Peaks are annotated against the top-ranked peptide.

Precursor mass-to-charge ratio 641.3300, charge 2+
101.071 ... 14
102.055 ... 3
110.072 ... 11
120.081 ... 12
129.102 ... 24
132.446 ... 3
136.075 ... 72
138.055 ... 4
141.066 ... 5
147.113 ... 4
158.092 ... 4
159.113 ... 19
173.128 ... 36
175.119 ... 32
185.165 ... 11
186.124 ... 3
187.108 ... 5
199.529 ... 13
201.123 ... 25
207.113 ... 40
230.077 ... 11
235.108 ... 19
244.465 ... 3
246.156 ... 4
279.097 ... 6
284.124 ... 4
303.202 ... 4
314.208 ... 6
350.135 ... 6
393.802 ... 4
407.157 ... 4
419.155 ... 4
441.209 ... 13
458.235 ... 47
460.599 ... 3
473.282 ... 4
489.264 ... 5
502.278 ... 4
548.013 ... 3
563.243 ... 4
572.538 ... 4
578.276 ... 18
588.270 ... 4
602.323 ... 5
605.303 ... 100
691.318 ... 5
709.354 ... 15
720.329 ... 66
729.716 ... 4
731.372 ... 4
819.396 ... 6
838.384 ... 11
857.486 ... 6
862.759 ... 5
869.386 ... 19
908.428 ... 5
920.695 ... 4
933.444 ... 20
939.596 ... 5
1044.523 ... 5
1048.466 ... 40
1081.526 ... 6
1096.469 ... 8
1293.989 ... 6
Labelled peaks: imm. Y = 136.075 | a2 = 173.128 | b2 = 201.123 | y1-H2O = 129.102 | y8 = 869.386 | y7 = 709.354 | b3 = 314.208 | y10 = 1081.526 | y5 = 489.264 | y2-NH3 = 187.108 | internal GYGE = 407.157 | y1 = 147.113 | y3 = 303.202 | y2-H2O = 186.124 | imm. E = 102.055
Proposed sequence: TVLVC(cam)GYGEVGK (prob. 0.99)
PTMs: carbamidomethylation on C5
Monoisotopic mass: 1280.6435 Da
Bond coverage: 7 of 11
Measured neutral mass: 1280.645 Da
Residues the ladder does not order: T1-V2, G6-Y7, G8-E9, V10-G11
Probably co-isolated: AYDNVDFPADR [z=2] - y1 = 175.119 | b2 = 235.108 | b3 = 350.135 | y4 = 458.235 | b5 = 563.243 | y5 = 605.303 | y6 = 720.329 | y7 = 819.396 | y8 = 933.444 | y9 = 1048.466

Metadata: This sample is of Schistosoma mansoni origin. Dissected worm fragments were sonicated, denatured with RapiGest, reduced, alkylated and trypsin-digested; 700 ng of peptides per run were separated over a 90 min gradient on a Q Exactive HF in positive mode with Top16 DDA. Experimental condition: material: esophageal fragment of adult worm; time: adult, 45 days after mouse infection. Proteins were proteolysed with trypsin. The data come from Q Exactive HF.